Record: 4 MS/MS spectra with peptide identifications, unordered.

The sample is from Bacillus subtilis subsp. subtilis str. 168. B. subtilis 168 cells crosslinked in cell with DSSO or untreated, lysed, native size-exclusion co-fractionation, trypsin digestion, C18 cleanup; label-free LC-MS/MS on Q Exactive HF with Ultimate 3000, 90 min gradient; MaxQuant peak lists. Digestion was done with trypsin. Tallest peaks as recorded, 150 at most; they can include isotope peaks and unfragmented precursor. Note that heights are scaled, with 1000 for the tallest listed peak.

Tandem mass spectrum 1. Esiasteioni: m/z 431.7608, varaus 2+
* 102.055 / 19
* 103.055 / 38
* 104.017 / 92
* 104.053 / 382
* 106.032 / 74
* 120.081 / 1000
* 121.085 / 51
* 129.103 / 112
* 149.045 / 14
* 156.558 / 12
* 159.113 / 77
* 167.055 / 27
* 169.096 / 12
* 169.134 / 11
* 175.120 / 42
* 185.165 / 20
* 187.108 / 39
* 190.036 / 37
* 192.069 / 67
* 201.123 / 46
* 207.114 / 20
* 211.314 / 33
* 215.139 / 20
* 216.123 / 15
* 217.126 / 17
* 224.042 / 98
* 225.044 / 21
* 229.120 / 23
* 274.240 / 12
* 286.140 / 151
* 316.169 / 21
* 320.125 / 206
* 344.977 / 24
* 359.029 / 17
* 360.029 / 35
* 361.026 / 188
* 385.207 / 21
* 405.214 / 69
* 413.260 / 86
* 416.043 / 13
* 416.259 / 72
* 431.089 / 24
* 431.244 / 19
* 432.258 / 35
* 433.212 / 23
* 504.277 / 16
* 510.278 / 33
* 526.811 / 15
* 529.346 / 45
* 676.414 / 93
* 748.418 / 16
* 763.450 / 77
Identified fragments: y(1) 175.12 | y(3) 416.26 | y(4) 529.35 | y(5) 676.41 | y(6) 763.45 | b(2) 187.11 | b(2)-18 169.10 | b(3)-18 316.17 | a(2) 159.11 | F immonium 120.08 | F immonium M+1 121.09
Top candidate: VSFLLQR 0.95

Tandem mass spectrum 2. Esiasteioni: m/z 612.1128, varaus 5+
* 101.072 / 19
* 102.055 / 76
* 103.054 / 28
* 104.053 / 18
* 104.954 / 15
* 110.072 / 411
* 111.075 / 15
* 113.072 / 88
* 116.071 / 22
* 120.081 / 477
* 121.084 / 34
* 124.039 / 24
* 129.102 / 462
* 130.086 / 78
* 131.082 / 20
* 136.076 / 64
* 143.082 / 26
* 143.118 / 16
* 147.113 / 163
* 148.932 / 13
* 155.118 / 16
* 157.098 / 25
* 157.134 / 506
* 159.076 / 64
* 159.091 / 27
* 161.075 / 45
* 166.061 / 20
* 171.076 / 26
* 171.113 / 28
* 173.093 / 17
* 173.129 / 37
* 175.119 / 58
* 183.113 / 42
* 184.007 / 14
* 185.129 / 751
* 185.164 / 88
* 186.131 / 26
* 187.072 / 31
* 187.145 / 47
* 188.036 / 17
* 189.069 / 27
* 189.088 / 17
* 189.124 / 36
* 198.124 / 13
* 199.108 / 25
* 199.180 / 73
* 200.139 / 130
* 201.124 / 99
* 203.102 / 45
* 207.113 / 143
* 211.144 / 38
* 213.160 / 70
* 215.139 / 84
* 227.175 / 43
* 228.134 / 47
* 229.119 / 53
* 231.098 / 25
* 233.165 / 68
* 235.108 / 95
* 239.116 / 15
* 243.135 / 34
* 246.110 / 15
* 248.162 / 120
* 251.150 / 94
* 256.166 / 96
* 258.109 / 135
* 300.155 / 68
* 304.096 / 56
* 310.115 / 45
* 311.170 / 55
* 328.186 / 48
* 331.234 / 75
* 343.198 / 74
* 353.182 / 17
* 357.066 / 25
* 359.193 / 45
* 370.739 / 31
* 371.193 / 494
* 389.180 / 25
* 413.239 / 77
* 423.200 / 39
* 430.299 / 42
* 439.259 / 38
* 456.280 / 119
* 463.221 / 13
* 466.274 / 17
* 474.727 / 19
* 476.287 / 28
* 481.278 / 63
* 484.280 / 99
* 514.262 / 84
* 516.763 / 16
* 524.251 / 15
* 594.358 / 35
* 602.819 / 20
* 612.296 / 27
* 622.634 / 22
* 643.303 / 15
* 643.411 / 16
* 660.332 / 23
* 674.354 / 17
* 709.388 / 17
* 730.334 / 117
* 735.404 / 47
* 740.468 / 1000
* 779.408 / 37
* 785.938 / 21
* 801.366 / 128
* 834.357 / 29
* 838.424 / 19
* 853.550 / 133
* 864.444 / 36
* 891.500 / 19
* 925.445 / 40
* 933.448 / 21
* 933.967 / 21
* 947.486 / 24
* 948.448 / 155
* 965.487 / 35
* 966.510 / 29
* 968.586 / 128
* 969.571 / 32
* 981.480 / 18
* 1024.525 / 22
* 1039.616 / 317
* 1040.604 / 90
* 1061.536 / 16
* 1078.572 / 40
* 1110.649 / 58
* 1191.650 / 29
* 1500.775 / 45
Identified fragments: y(1) 147.11 | y(2) 248.16 | y(4) 514.26 | y(5) 643.30 | y(6) 730.33 | y(7) 801.37 | y(8) 948.45 | y(8)(2+) 474.73 | y(9) 1061.54 | y(17)(2+) 933.45 | y(17)(3+) 622.63 | y(18)(3+) 660.33 | b(4) 476.29 | b(7) 735.40 | b(8) 864.44 | b(9) 965.49 | b(10) 1078.57 | b(11) 1191.65 | b(14) 1500.78 | y(1)-18 129.10 | y(1)-17 130.09 | y(2)-17(2+) 116.07 | y(3)-18 359.19 | y(18)-17(2+) 981.48 | b(2)-18 198.12 | b(2)-17 199.11 | b(9)-18 947.49 | internal-TGS 246.11 | internal-HGD 310.12 | internal-IHGD 423.20 | E immonium 102.06 | H immonium 110.07 | F immonium 120.08 | H immonium M+1 111.08 | F immonium M+1 121.08
Top candidate: KSFLTSAETLIHGDLHTGSIFASEHETK 0.90

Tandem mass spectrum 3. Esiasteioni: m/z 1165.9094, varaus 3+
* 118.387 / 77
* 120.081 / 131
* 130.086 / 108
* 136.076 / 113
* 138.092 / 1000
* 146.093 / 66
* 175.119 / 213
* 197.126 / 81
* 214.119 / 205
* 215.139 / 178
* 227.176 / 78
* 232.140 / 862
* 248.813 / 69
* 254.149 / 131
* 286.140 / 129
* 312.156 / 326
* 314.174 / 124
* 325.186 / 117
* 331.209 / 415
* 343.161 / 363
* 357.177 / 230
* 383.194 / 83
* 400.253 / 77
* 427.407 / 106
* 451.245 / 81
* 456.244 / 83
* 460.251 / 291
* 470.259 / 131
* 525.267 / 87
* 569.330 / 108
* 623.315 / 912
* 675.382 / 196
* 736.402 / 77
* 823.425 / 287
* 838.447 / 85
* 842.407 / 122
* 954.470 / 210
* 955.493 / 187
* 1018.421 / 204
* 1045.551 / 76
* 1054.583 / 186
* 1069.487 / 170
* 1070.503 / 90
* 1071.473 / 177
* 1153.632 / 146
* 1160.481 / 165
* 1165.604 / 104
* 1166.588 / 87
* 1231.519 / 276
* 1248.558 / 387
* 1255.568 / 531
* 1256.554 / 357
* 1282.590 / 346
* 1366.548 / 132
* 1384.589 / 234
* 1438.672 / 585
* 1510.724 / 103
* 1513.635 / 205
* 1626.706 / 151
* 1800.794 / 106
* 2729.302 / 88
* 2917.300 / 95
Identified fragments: y(1) 175.12 | y(2) 232.14 | y(3) 331.21 | y(4) 460.25 | y(5) 623.32 | y(5)(2+) 312.16 | y(6) 736.40 | y(7) 823.43 | y(8) 954.47 | y(9) 1069.49 | y(11) 1255.57 | y(12) 1384.59 | y(13) 1513.64 | y(14) 1626.71 | y(15) 1800.79 | b(2) 214.12 | b(3) 343.16 | b(4) 456.24 | b(5) 569.33 | b(9) 955.49 | b(10) 1054.58 | b(11) 1153.63 | internal-IT 215.14 | internal-LI 227.18 | internal-EVG 286.14 | internal-NEL 357.18 | internal-NELI 470.26 | Y immonium 136.08
Top candidate: VNELIESGIVVVITTQC[+71.0371]LEEGEDMSIYEVGR 0.90

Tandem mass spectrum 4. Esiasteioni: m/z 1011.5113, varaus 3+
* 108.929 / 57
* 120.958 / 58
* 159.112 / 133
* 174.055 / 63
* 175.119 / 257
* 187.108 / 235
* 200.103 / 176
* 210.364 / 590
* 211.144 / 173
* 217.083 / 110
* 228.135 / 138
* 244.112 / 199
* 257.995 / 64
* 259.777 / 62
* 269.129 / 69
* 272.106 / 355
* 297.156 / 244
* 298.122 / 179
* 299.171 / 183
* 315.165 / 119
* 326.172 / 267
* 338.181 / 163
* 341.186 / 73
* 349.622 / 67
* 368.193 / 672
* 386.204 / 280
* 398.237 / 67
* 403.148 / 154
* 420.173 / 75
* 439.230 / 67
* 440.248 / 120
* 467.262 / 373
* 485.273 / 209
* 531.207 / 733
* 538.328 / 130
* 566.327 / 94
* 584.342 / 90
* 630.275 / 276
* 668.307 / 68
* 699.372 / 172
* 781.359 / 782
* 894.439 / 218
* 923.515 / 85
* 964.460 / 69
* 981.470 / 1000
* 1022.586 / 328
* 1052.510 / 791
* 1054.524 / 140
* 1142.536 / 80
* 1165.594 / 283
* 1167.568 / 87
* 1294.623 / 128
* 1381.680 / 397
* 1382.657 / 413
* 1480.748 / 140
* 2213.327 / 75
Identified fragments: y(1) 175.12 | y(2) 338.18 | y(3) 439.23 | y(6) 781.36 | y(7) 894.44 | y(8) 981.47 | y(9) 1052.51 | y(10) 1165.59 | y(11) 1294.62 | y(12) 1381.68 | y(13) 1480.75 | y(20)(2+) 1167.57 | b(2) 187.11 | b(4) 315.17 | b(5) 386.20 | b(6) 485.27 | b(7) 584.34 | b(8) 699.37 | b(11) 1022.59 | y(8)-17 964.46 | b(4)-18 297.16 | b(5)-18 368.19 | b(6)-18 467.26 | b(7)-18 566.33 | a(2) 159.11 | internal-AGA 200.10 | internal-PL 211.14 | internal-SE 217.08 | internal-QV 228.14 | internal-PC[+71.0371]-28 244.11 | internal-PC[+71.0371] 272.11 | internal-VAGA 299.17 | internal-DPL 326.17 | internal-PC[+71.0371]M 403.15 | internal-PC[+71.0371]MQ 531.21 | internal-PC[+71.0371]MQV 630.28
Top candidate: SVAGAVVDPLLPC[+71.0371]MQVSELASLNNNTYR 0.90